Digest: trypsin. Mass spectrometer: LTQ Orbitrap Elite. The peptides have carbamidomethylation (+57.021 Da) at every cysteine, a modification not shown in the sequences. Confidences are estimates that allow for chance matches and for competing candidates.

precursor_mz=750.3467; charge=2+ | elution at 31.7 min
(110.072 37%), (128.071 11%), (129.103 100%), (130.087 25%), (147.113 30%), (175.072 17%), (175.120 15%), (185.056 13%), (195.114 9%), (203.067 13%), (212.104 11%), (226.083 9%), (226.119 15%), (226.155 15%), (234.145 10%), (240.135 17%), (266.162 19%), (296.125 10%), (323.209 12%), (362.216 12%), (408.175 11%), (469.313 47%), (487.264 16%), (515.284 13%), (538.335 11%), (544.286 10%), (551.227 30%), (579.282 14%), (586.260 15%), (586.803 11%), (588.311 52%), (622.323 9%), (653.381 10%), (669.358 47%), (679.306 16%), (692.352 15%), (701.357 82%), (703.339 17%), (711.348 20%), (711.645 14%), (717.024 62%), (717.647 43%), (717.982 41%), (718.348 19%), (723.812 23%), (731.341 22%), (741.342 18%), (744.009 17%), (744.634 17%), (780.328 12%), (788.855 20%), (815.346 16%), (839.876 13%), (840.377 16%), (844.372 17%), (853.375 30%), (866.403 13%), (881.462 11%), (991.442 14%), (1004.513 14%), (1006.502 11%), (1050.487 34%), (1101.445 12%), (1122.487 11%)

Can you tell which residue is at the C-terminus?
Lysine [K].

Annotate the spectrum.
  129.103 y1-H2O
  130.087 y1-NH3
  147.113 y1
  212.104 b3-H2O
  234.145 y2
  515.284 y5-CH4SO
  579.282 y5
  586.260 y10(2+)
  586.803 y11-H3PO4(2+)
  622.323 y12-H3PO4(2+)
  701.357 parent-H3PO4(2+)
  718.348 parent-CH4SO(2+)
  741.342 parent-H2O(2+)
  1004.513 y9

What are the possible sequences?
ASAVS(ph)PEKAPM(ox)TSK
Posterior probability: 0.99

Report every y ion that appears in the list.
y1, y2, y5, y9 and y10.

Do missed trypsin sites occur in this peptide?
Total missed: 1 (after K8).

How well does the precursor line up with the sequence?
The expected m/z is 750.3442, making the error +3.3 ppm.